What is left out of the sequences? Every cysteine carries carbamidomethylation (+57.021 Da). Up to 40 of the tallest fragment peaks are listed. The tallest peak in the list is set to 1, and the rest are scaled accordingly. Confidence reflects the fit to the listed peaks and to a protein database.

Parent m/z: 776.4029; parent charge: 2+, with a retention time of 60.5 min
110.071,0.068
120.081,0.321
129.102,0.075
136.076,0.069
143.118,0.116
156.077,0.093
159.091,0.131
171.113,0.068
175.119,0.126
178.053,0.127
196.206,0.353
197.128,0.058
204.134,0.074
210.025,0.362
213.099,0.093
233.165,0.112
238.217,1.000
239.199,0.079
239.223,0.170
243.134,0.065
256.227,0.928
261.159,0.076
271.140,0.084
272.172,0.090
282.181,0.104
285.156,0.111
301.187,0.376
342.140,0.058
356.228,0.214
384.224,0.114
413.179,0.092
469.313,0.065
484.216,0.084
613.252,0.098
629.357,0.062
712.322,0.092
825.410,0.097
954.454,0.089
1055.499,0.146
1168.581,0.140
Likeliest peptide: GLGGVLTELVEAAEGH (very strong)
Modifications: none; Formula: C67H110N18O24; Precursor error: -1.8 ppm; Share of listed intensity explained: 27%; Bond coverage: 13 of 15; Protein's organism: Frankia alni
Peak assignments: 110.071 = imm. H, 143.118 = a2, 156.077 = y1, 171.113 = b2, 213.099 = y2, 285.156 = b4, 342.140 = y3, 356.228 = a5, 384.224 = b5, 413.179 = y4, 484.216 = y5, 613.252 = y6, 712.322 = y7, 825.410 = y8, 954.454 = y9, 1055.499 = y10, 1168.581 = y11

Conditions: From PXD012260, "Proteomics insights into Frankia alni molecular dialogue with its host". The sample originates from Frankia alni ACN14a. Recorded for this sample: strain: ACN14a. Digestion: trypsin. Source instrument: Q Exactive.